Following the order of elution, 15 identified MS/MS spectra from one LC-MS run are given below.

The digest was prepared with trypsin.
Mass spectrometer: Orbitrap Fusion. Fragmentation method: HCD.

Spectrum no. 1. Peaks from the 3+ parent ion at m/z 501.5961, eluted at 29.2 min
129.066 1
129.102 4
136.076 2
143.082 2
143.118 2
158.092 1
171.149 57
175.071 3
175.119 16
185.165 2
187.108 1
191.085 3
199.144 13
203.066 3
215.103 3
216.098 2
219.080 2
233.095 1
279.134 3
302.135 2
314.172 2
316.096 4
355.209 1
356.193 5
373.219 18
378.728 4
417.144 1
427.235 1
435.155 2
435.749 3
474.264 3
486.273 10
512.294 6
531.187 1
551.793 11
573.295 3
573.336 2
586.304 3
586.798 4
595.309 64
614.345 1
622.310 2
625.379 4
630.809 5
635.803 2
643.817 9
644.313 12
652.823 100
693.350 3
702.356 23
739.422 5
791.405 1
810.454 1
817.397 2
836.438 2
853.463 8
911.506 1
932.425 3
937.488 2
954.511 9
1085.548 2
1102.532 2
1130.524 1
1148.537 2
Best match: VVDSMTNNLRPTR
Est. probability: 99%
Mods: none | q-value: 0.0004
Identified fragments: 158.092 = y1-NH3, 171.149 = a2, 175.071 = int DS-CO, 175.119 = y1, 187.108 = int VD-CO, 191.085 = int SM-CO, 199.144 = b2, 203.066 = int DS, 215.103 = int VD, 216.098 = int TN, 219.080 = int SM, 233.095 = int MT, 302.135 = int VDS, 314.172 = b3, 355.209 = y3-H2O, 356.193 = y3-NH3, 373.219 = y3, 378.728 = y6++, 427.235 = y7-NH3++, 435.155 = int DSMT, 435.749 = y7++, 486.273 = y8++, 512.294 = y4-NH3, 551.793 = y9++, 586.304 = y10-H2O++, 586.798 = y10-NH3++, 595.309 = y10++, 625.379 = y5-NH3, 643.817 = y11-H2O++, 644.313 = y11-NH3++, 652.823 = y11++, 693.350 = y12-H2O++, 702.356 = y12++, 739.422 = y6-NH3, 853.463 = y7-NH3, 954.511 = y8-NH3, 1085.548 = y9-NH3

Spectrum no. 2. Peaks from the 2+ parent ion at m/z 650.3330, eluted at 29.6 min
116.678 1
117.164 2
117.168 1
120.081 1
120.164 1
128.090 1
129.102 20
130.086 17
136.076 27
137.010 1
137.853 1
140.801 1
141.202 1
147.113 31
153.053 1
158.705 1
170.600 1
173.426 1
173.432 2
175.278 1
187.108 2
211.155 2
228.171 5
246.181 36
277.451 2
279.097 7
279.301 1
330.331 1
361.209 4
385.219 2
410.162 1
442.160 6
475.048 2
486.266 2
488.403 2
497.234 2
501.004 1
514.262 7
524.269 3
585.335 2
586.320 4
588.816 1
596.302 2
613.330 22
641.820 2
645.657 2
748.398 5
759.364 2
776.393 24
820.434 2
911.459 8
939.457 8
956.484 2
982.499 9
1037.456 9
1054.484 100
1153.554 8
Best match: RVEEVYYDVK
Est. probability: 99%
Mods: none | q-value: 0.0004
Identified fragments: 129.102 = y1-H2O, 130.086 = y1-NH3, 136.076 = imm. Y, 147.113 = y1, 228.171 = y2-H2O, 246.181 = y2, 279.097 = int YD, 361.209 = y3, 385.219 = b3, 442.160 = int YYD, 486.266 = a4, 497.234 = b4-NH3, 514.262 = b4, 524.269 = y4, 585.335 = a5, 596.302 = b5-NH3, 613.330 = b5, 641.820 = p-NH3++, 748.398 = a6, 759.364 = b6-NH3, 776.393 = b6, 911.459 = a7, 939.457 = b7, 1037.456 = b8-NH3, 1054.484 = b8, 1153.554 = b9

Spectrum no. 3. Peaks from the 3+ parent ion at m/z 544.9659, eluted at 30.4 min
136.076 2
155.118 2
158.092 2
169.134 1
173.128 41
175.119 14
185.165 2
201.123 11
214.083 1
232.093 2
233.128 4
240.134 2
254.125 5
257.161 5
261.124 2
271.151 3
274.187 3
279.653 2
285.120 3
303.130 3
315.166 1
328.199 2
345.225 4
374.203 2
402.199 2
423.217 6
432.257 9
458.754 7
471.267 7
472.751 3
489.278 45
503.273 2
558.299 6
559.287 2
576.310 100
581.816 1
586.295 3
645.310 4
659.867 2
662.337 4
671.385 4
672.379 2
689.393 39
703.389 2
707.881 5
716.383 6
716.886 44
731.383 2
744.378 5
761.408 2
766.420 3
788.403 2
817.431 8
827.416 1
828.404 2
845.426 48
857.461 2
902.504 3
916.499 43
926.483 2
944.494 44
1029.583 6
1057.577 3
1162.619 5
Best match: TVNRPYGGVLSGSAVR
Est. probability: 99%
Mods: none | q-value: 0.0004
Identified fragments: 136.076 = imm. Y, 158.092 = y1-NH3, 173.128 = a2, 175.119 = y1, 201.123 = b2, 214.083 = int SGS-H2O, 232.093 = int SGS, 233.128 = int PY-CO, 257.161 = y2-NH3, 261.124 = int PY, 271.151 = int NR, 274.187 = y2, 279.653 = y6-H2O++, 303.130 = int SGSA, 315.166 = b3, 328.199 = y3-NH3, 345.225 = y3, 423.217 = b8++, 432.257 = y4, 471.267 = b4, 472.751 = b9++, 489.278 = y5, 558.299 = y6-H2O, 559.287 = y6-NH3, 576.310 = y6, 581.816 = y12++, 659.867 = y13++, 671.385 = y7-H2O, 689.393 = y7, 703.389 = a6, 707.881 = y14-H2O++, 716.886 = y14++, 731.383 = b6, 766.420 = y15++, 788.403 = b7, 817.431 = a8, 827.416 = b8-H2O, 828.404 = b8-NH3, 845.426 = b8, 902.504 = y10, 916.499 = a9, 926.483 = b9-H2O, 944.494 = b9, 1029.583 = a10, 1057.577 = b10, 1162.619 = y12

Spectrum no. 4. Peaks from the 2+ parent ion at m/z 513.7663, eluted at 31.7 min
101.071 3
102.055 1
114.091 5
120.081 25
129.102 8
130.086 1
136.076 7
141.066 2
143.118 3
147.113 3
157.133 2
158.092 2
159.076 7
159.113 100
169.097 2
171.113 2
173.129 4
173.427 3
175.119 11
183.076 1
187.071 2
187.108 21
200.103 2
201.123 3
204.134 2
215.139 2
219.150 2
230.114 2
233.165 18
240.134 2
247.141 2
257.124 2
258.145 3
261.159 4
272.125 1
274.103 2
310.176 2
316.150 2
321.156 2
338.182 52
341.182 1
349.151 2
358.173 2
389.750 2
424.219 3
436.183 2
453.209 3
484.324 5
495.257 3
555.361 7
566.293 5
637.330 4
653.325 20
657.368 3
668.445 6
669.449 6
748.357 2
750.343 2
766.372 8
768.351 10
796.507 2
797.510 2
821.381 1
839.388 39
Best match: FLEAAANYK
Est. probability: 99%
Mods: none | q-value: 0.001
Identified fragments: 102.055 = imm. E, 120.081 = imm. F, 129.102 = y1-H2O, 130.086 = y1-NH3, 136.076 = imm. Y, 147.113 = y1, 233.165 = a2, 261.159 = b2, 310.176 = y2, 424.219 = y3, 495.257 = y4, 566.293 = y5, 637.330 = y6, 748.357 = y7-H2O, 766.372 = y7

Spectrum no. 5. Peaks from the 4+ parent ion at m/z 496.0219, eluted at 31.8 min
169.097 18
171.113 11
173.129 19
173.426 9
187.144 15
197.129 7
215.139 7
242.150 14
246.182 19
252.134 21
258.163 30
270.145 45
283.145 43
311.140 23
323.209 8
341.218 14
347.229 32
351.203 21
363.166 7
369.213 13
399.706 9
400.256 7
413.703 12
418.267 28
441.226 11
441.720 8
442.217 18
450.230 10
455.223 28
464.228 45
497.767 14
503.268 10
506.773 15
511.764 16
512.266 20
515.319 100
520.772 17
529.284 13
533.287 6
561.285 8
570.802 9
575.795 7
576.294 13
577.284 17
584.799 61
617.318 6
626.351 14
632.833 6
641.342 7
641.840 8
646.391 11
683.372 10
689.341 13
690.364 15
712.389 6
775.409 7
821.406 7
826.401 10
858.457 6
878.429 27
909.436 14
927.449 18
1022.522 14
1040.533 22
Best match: YFLHQHTIQLGQPATVK
Est. probability: 99%
Mods: none | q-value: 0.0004
Identified fragments: 169.097 = int PA, 171.113 = int LG, 187.144 = int TI-CO, 197.129 = int TI-H2O, 215.139 = int TI, 242.150 = int IQ, 246.182 = y2, 252.134 = int PAT-H2O, 258.163 = y5++, 270.145 = int PAT, 283.145 = a2, 311.140 = b2, 347.229 = y3, 369.213 = int PATV, 400.256 = y4-H2O, 413.703 = b6++, 418.267 = y4, 455.223 = b7-H2O++, 464.228 = b7++, 511.764 = b8-H2O++, 512.266 = b8-H2O++ iso1, 515.319 = y5, 520.772 = b8++, 533.287 = a4, 561.285 = b4, 575.795 = b9-H2O++, 584.799 = b9++, 626.351 = y6-NH3, 632.833 = b10-NH3++, 641.342 = b10++, 641.840 = b10++ iso1, 683.372 = y7-NH3, 689.341 = b5, 826.401 = b6, 909.436 = b7-H2O, 927.449 = b7, 1022.522 = b8-H2O, 1040.533 = b8

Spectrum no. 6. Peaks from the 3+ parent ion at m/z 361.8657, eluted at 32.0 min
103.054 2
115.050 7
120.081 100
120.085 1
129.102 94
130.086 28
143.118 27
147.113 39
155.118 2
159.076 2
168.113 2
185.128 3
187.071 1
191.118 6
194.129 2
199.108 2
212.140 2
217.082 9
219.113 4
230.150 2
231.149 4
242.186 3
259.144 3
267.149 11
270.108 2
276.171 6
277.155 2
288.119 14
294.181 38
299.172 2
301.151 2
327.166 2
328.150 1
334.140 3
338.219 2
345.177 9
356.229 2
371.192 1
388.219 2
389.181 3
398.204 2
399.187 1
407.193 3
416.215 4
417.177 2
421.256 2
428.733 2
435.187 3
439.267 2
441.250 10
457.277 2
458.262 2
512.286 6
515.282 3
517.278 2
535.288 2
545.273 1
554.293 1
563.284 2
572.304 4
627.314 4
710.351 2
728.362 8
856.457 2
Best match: GGIKTDAFFK
Est. probability: 99%
Mods: none | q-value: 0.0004
Identified fragments: 115.050 = b2, 120.081 = imm. F, 129.102 = y1-H2O, 130.086 = y1-NH3, 147.113 = y1, 159.076 = int DA-CO, 187.071 = int DA, 191.118 = int AF-CO, 212.140 = int KT-H2O, 217.082 = int TD, 219.113 = int AF, 230.150 = int KT, 242.186 = int IK, 270.108 = int TDA-H2O, 276.171 = y2-H2O, 277.155 = y2-NH3, 288.119 = int TDA, 294.181 = y2, 327.166 = int KTD-H2O, 334.140 = int DAF, 338.219 = b4-H2O, 345.177 = int KTD, 356.229 = b4, 416.215 = int KTDA, 428.733 = y7++, 435.187 = int TDAF, 439.267 = b5-H2O, 441.250 = y3, 457.277 = b5, 458.262 = int IKTD, 512.286 = y4, 554.293 = b6-H2O, 572.304 = b6, 627.314 = y5, 710.351 = y6-H2O, 728.362 = y6, 856.457 = y7

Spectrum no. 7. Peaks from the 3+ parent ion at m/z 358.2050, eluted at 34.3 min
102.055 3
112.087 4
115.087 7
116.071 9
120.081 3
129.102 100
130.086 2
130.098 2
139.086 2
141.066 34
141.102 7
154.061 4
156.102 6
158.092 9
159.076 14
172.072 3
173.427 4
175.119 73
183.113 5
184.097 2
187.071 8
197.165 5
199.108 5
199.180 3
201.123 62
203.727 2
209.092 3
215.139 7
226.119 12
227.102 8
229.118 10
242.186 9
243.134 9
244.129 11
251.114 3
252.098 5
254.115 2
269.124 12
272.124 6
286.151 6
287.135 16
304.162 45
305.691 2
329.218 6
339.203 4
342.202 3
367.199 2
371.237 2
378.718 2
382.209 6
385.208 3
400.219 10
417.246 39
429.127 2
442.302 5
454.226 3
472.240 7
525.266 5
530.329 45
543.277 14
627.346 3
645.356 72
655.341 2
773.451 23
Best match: ADIKDILER
Est. probability: 99%
Mods: none | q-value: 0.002
Identified fragments: 102.055 = imm. E, 112.087 = imm. R-NH3, 158.092 = y1-NH3, 159.076 = a2, 175.119 = y1, 187.071 = b2, 201.123 = int DI-CO, 215.139 = int LE-CO, 229.118 = int DI, 242.186 = int IK, 243.134 = int LE, 244.129 = int KD, 286.151 = y2-H2O, 287.135 = y2-NH3, 304.162 = y2, 342.202 = int DIL, 378.718 = y6-NH3++, 400.219 = y3-NH3, 417.246 = y3, 472.240 = int DIKD, 525.266 = b5-H2O, 530.329 = y4, 543.277 = b5, 627.346 = y5-H2O, 645.356 = y5, 773.451 = y6

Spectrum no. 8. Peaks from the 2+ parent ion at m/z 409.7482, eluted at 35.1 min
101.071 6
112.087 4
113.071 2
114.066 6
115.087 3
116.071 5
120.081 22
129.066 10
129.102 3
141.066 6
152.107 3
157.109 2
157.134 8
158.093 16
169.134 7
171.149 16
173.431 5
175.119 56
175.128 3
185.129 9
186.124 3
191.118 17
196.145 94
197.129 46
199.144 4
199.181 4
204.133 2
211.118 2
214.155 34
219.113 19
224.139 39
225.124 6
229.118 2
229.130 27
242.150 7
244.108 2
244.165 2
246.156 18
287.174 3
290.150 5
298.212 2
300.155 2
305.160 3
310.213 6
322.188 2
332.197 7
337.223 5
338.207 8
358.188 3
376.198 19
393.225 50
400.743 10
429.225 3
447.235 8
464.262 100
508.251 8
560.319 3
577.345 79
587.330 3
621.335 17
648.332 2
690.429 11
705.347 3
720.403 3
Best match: QLIAFAR
Est. probability: 99%
Mods: none | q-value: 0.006
Identified fragments: 101.071 = a1, 112.087 = imm. R-NH3, 120.081 = imm. F, 157.109 = y1-H2O, 157.134 = int IA-CO, 158.093 = y1-NH3, 175.119 = y1, 185.129 = int IA, 191.118 = int AF-CO, 214.155 = a2, 219.113 = int AF, 224.139 = b2-H2O, 225.124 = b2-NH3, 229.130 = y2-NH3, 242.150 = b2, 246.156 = y2, 290.150 = int AFA, 298.212 = int LIA, 332.197 = int IAF, 337.223 = b3-H2O, 338.207 = b3-NH3, 376.198 = y3-NH3, 393.225 = y3, 400.743 = p-H2O++, 447.235 = y4-NH3, 464.262 = y4, 560.319 = y5-NH3, 577.345 = y5, 690.429 = y6

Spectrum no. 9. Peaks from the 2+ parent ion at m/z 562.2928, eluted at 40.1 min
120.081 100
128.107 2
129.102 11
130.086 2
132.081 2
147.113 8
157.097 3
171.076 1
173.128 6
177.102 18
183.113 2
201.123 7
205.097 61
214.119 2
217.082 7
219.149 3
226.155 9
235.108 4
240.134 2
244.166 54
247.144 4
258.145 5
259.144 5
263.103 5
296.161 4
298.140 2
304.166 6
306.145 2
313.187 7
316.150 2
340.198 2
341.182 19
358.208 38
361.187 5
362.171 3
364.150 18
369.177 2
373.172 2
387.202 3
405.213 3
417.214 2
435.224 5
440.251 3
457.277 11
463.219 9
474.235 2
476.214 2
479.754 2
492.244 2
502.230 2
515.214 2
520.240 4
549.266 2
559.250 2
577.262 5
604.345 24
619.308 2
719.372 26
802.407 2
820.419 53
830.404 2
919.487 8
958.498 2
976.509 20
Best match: FGVTDFVNPK
Est. probability: 99%
Mods: none | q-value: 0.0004
Identified fragments: 120.081 = imm. F, 129.102 = y1-H2O, 130.086 = y1-NH3, 147.113 = y1, 157.097 = int GV, 173.128 = int VT-CO, 177.102 = a2, 183.113 = int VT-H2O, 201.123 = int VT, 205.097 = b2, 214.119 = int VN, 217.082 = int TD, 219.149 = int FV-CO, 226.155 = y2-H2O, 235.108 = int DF-CO, 240.134 = int GVT-H2O, 244.166 = y2, 247.144 = int FV, 258.145 = int GVT, 263.103 = int DF, 298.140 = int VTD-H2O, 304.166 = b3, 316.150 = int VTD, 340.198 = y3-H2O, 341.182 = y3-NH3, 358.208 = y3, 361.187 = int FVN, 362.171 = int DFV, 364.150 = int TDF, 373.172 = int GVTD, 387.202 = b4-H2O, 405.213 = b4, 440.251 = y4-NH3, 457.277 = y4, 463.219 = int VTDF, 476.214 = int DFVN, 479.754 = y9-H2O++, 492.244 = a5, 502.230 = b5-H2O, 520.240 = b5, 604.345 = y5, 719.372 = y6, 802.407 = y7-H2O, 820.419 = y7, 919.487 = y8, 958.498 = y9-H2O, 976.509 = y9

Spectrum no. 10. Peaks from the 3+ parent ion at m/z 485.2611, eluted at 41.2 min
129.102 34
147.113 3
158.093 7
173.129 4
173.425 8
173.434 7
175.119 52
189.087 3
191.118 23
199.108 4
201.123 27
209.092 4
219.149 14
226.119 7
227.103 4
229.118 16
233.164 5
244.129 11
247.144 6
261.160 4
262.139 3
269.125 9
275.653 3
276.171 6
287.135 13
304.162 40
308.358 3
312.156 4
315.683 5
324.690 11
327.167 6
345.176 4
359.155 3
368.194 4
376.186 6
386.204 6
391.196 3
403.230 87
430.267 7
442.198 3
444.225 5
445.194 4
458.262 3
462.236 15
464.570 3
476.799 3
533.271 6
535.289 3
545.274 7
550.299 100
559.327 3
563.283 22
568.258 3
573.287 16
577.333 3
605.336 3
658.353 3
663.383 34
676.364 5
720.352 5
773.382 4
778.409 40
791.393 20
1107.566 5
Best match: AFKDTIDLFVER
Est. probability: 99%
Mods: none | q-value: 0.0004
Identified fragments: 158.093 = y1-NH3, 175.119 = y1, 191.118 = a2, 201.123 = int ID-CO, 219.149 = int FV-CO, 229.118 = int ID, 233.164 = int LF-CO, 244.129 = int KD, 247.144 = int FV, 261.160 = int LF, 275.653 = y4++, 276.171 = int FK, 287.135 = y2-NH3, 304.162 = y2, 327.167 = int KDT-H2O, 345.176 = int KDT, 376.186 = int DLF, 386.204 = y3-NH3, 391.196 = int FKD, 403.230 = y3, 444.225 = b4-H2O, 445.194 = int DTID, 458.262 = int KDTI, 462.236 = b4, 533.271 = y4-NH3, 535.289 = a5, 545.274 = b5-H2O, 550.299 = y4, 563.283 = b5, 658.353 = b6-H2O, 663.383 = y5, 676.364 = b6, 773.382 = b7-H2O, 778.409 = y6, 791.393 = b7, 1107.566 = y9

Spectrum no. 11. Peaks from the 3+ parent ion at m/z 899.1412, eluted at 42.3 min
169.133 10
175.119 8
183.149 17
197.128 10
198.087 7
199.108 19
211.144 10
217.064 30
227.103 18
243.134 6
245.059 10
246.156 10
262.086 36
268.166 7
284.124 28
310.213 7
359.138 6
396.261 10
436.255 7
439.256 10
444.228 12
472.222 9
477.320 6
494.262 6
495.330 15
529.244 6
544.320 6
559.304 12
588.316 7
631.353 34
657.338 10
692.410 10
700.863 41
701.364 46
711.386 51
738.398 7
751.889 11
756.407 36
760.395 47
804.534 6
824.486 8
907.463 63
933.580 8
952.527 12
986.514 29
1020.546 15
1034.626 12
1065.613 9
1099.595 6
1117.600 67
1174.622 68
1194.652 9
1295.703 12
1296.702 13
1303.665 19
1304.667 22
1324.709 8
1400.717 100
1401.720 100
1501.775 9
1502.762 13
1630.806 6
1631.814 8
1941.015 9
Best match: M(ox)NPIGKVPVLETPEGPIFESNAIAR
Est. probability: 99%
Mods: oxidation on M1 | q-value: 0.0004
Identified fragments: 169.133 = int VP-CO, 175.119 = y1, 183.149 = int PI-CO, 197.128 = int VP, 198.087 = b2-CH4SO, 199.108 = int TP, 211.144 = int PI, 227.103 = int PE, 243.134 = int LE, 245.059 = b2-NH3, 246.156 = y2, 262.086 = b2, 268.166 = int PIG, 284.124 = int PEG, 310.213 = int PVL, 359.138 = b3, 396.261 = int PIGK, 439.256 = int PVLE, 444.228 = a4, 472.222 = b4, 494.262 = int PEGPI, 495.330 = int PIGKV, 529.244 = b5, 544.320 = y5, 559.304 = y10++, 631.353 = y6, 657.338 = b6, 692.410 = b7-CH4SO, 700.863 = y13++, 701.364 = y13++ iso1, 738.398 = b7-H2O, 756.407 = b7, 760.395 = y7, 907.463 = y8, 952.527 = b9, 1020.546 = y9, 1065.613 = b10, 1099.595 = y10-H2O, 1117.600 = y10, 1174.622 = y11, 1194.652 = b11, 1295.703 = b12, 1296.702 = b12 iso1, 1303.665 = y12, 1304.667 = y12 iso1, 1400.717 = y13, 1401.720 = y13 iso1, 1501.775 = y14, 1630.806 = y15, 1631.814 = y15 iso1

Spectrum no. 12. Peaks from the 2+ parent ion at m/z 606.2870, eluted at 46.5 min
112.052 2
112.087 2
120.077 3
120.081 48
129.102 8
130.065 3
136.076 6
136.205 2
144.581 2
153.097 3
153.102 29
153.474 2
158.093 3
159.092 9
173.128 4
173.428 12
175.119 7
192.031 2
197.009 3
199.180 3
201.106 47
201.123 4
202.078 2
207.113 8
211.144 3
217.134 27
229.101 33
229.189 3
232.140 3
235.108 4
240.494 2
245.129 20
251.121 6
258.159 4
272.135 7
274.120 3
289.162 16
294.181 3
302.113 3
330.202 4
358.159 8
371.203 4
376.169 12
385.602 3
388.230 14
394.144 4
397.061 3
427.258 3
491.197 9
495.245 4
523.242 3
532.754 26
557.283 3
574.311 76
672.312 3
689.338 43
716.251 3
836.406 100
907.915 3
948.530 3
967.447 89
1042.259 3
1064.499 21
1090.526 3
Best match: FPMFDWVGGR
Est. probability: 99%
Mods: none | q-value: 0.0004
Identified fragments: 112.087 = imm. R-NH3, 120.081 = imm. F, 158.093 = y1-NH3, 159.092 = imm. W, 175.119 = y1, 201.106 = int PM-CO, 217.134 = a2, 229.101 = int PM, 232.140 = y2, 245.129 = b2, 272.135 = y3-NH3, 274.120 = int DW-CO, 289.162 = y3, 302.113 = int DW, 358.159 = b3-H2O, 371.203 = y4-NH3, 376.169 = b3, 388.230 = y4, 394.144 = int MFD, 491.197 = int PMFD, 495.245 = a4, 523.242 = b4, 532.754 = y9++, 557.283 = y5-NH3, 574.311 = y5, 672.312 = y6-NH3, 689.338 = y6, 836.406 = y7, 967.447 = y8, 1064.499 = y9

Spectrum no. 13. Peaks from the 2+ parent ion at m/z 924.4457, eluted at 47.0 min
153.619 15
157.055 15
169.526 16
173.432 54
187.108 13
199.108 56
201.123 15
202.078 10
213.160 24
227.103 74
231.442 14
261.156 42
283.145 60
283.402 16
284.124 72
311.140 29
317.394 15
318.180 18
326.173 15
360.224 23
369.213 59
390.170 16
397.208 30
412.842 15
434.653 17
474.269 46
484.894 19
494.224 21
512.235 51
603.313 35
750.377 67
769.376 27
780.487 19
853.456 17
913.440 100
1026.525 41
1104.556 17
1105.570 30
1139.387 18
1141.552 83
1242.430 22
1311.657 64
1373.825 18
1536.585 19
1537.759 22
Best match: YFPEGIDIYFENVGGK
Est. probability: 99%
Mods: none | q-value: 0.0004
Identified fragments: 187.108 = y2-NH3, 199.108 = int PE-CO, 227.103 = int PE, 261.156 = y3, 283.145 = a2, 284.124 = int PEG, 311.140 = b2, 360.224 = y4, 397.208 = int PEGI, 474.269 = y5, 512.235 = int PEGID, 603.313 = y6, 750.377 = y7, 769.376 = y14++, 913.440 = y8, 1026.525 = y9, 1141.552 = y10, 1311.657 = y12, 1537.759 = y14

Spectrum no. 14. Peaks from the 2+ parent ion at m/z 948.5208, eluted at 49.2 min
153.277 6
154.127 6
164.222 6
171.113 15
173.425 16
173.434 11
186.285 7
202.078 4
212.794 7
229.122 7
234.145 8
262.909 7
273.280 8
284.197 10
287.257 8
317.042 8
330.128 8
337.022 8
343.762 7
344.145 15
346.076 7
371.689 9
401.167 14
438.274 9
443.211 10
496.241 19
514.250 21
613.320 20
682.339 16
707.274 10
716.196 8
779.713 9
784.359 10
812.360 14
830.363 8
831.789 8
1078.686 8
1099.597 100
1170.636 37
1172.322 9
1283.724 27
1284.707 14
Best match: AVIDDVLAPLNLDEIASK
Est. probability: 90%
Mods: none | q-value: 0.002
Identified fragments: 171.113 = b2, 234.145 = y2, 284.197 = b3, 330.128 = int DDV, 344.145 = int IDD, 438.274 = int PLNL, 443.211 = int VIDD, 496.241 = b5-H2O, 514.250 = b5, 613.320 = b6, 682.339 = int PLNLDE, 1099.597 = y10, 1170.636 = y11, 1283.724 = y12

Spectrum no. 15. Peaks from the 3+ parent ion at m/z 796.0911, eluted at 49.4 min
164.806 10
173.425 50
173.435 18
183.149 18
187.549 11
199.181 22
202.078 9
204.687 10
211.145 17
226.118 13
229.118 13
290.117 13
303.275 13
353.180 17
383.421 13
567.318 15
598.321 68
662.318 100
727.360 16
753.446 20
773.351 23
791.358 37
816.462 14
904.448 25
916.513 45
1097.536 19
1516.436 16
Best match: LLLGENLYPLVEQLEPEM(ox)AAK
Est. probability: 90%
Mods: oxidation on M18 | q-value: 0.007
Identified fragments: 183.149 = int PL-CO, 199.181 = a2, 211.145 = int PL, 229.118 = int VE, 290.117 = int M(ox)AA, 598.321 = y6-CH4SO, 662.318 = y6, 727.360 = y13-NH3++, 753.446 = b7, 773.351 = y7-H2O, 791.358 = y7, 904.448 = y8, 916.513 = b8